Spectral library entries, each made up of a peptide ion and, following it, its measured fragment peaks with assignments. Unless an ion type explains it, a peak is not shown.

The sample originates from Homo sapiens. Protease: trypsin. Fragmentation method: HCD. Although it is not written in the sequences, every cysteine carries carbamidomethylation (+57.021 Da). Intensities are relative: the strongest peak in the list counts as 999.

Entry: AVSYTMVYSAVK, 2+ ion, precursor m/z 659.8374
129.102 133 y1-H2O
130.086 81 y1-NH3
136.075 495 immonium Y
143.118 999 a2
147.112 147 y1
159.112 44 internal VS-CO
171.112 474 b2
187.108 54 internal VS
223.107 272 internal SY-CO
233.093 46 internal TM
240.134 111 b3-H2O
246.180 58 y2
251.102 86 internal SY
258.144 180 b3
317.219 53 y3
332.162 47 internal TMV
334.139 67 internal SYT-H2O
352.149 70 internal SYT
403.197 35 b4-H2O
404.251 142 y4
565.781 70 y10-H2O²⁺
567.313 227 y5
635.284 48 b6-H2O
666.382 179 y6
797.421 229 y7
898.468 438 y8
1061.529 141 y9
1130.549 39 y10-H2O
1148.564 532 y10
Confidence: 99%